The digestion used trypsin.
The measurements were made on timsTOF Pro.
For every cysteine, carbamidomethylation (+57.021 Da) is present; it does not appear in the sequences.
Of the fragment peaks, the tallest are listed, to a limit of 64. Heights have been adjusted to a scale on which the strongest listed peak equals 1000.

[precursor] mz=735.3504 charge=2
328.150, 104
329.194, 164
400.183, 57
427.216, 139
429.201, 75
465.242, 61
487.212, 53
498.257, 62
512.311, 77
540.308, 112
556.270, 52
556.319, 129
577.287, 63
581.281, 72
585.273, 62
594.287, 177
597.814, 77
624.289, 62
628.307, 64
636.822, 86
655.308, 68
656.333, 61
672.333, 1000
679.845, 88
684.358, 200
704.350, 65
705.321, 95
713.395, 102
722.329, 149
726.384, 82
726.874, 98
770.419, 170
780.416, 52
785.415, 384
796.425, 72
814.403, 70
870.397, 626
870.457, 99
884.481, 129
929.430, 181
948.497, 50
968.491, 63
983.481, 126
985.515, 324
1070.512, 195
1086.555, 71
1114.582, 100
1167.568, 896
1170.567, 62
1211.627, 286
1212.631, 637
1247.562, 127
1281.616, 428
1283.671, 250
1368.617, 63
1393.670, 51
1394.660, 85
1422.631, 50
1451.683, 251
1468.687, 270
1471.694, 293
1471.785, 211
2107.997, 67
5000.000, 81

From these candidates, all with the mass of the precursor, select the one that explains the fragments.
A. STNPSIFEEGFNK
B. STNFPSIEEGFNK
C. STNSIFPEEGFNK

The answer is A.

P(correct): 0.99
Interpreted peaks: 1167.568 = y10; 870.397 = y7; 1281.616 = y11; 1070.512 = y9; 594.287 = y5; 983.481 = y8; 705.321 = y6-H2O; 465.242 = y4; 400.183 = b4; 487.212 = b5